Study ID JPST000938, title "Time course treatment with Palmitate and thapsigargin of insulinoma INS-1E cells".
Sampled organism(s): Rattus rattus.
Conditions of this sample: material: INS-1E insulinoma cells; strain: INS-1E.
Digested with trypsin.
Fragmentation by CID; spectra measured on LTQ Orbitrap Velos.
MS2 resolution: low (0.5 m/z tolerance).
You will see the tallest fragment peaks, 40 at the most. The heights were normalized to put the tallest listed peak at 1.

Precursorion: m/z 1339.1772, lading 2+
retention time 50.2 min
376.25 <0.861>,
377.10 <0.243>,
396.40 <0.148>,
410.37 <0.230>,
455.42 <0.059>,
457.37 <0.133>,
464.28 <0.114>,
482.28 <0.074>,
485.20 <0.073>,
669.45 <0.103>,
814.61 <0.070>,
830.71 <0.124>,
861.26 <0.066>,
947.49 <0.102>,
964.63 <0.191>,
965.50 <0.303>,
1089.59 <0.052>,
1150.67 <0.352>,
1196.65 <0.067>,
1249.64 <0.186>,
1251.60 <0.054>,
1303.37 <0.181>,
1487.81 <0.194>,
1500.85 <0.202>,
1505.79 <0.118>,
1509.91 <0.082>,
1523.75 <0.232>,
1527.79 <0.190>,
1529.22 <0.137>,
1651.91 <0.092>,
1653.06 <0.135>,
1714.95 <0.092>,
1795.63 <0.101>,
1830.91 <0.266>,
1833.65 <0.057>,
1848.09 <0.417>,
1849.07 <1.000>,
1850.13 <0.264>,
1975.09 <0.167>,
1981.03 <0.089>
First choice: [+304.2054]-APEIDPVEC[+57.0215]LVADNSVTVAW[+31.9898]R
How sure: 35%
Observed mass: 2676.340 Da
What each peak is: b1 (376.25) | b1 13C (377.10) | b2-H2O (455.42) | y3 (464.28) | b5 (830.71) | y8-NH3 (947.49) | y8 (964.63) | y10 (1150.67) | y11 (1249.64) | y13-NH3 (1505.79) | b11-H2O (1509.91) | b11 (1527.79) | y14 (1651.91) | y16-NH3 (1830.91) | y16 (1848.09)